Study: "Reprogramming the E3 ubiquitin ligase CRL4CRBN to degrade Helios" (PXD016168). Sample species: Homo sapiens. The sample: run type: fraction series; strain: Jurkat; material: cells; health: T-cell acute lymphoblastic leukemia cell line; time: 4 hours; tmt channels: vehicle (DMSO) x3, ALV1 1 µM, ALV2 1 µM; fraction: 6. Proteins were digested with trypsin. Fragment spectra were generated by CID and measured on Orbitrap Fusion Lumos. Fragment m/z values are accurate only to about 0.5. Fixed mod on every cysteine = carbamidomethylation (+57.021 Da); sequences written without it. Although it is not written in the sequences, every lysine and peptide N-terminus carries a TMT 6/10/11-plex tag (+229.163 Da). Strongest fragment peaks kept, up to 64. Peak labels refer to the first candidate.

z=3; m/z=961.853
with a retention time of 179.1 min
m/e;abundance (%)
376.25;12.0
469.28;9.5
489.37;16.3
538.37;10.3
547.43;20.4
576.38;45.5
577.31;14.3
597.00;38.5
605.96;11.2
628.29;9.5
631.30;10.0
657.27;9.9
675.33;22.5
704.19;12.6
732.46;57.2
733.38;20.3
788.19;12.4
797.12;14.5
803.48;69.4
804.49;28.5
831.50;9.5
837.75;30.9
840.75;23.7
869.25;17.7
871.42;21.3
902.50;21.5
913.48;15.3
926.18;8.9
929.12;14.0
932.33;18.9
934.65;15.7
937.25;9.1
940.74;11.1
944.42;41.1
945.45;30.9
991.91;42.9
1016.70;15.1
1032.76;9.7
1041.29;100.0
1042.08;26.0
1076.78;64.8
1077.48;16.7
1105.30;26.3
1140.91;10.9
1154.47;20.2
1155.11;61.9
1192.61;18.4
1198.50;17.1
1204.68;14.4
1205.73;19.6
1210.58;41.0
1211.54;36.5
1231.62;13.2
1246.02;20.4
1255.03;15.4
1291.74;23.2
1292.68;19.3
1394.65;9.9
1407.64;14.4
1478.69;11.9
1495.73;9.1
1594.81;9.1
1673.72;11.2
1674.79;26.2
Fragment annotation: y1 = 376.25; y2 = 489.37; y3 = 576.38; y4 = 675.33; y5 = 732.46; y6 = 803.48; y7 = 902.50; y8 = 1016.70; y10 = 1204.68; y11 = 1291.74; y14++ = 837.75; b4 = 628.29; b7++ = 469.28; b10 = 1210.58; b10++ = 605.96; b12++ = 704.19; b13++ = 797.12; b14++ = 840.75; b15++ = 869.25; b16++ = 934.65; b17++ = 991.91; b18++ = 1041.29; b19++ = 1076.78; b20++ = 1105.30; b21++ = 1154.47; b22++ = 1198.50; b23++ = 1255.03; b10-H2O = 1192.61; b14-H2O++ = 831.50; y3 M+1 = 577.31; y5 M+1 = 733.38; y6 M+1 = 804.49; b10 M+1 = 1211.54; y11 M+1 = 1292.68
Sequence: VLGEHGDSSVPVWSGMNVAGVSLK - 99%
Formula: C122[13C]8H209N31[15N]2O38S
Explained intensity: 63%
Bond coverage: 15 of 23
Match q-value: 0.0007
Source protein: L-lactate dehydrogenase A chain (LDHA, P00338)
Location: 189-212
Species: Homo sapiens
Peptide ends: one end was not made by the enzyme
Order taken from the database: V1-E4, H5-D7, S8-V10, P11-V12